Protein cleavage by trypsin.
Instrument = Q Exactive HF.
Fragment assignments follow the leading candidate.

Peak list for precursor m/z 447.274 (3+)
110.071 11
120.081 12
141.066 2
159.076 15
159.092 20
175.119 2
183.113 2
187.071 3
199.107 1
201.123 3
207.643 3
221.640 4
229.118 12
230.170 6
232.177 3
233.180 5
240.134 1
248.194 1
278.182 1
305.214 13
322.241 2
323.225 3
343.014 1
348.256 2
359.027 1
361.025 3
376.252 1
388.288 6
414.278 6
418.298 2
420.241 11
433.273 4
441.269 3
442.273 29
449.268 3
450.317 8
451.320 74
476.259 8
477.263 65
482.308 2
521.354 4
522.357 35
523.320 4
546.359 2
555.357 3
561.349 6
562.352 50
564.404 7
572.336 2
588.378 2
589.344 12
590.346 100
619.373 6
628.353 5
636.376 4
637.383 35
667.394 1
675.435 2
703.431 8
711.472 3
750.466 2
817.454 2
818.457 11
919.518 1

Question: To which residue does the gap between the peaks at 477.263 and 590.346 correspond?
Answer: A gap of 113.083 fits leucine or isoleucine (L/I), residue mass 113.084.

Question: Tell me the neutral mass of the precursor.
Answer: 1338.800 Da [(m/z − 1.00728) × 3].

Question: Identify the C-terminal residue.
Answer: K, that is, lysine.

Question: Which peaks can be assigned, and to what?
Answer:
y1 +K[+304.2071] 451.32
y2 +A 522.36
y3 +D 637.38
y4 +L 750.47
b1 +[+304.2071]-D 420.24
b2 +G 477.26
b3 +L 590.35
b4 +L 703.43
b5 +D 818.46
y3-H2O 619.37
b3-H2O 572.34
a2 449.27
a3 562.35
a4 675.44
p-H2O^3+ 441.27
int DA-CO 159.08
int DA 187.07
int LD-CO 201.12
int LD 229.12
cleaved tag 305.21

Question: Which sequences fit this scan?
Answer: [+304.2071]-DGLLDAK[+304.2071] - almost certain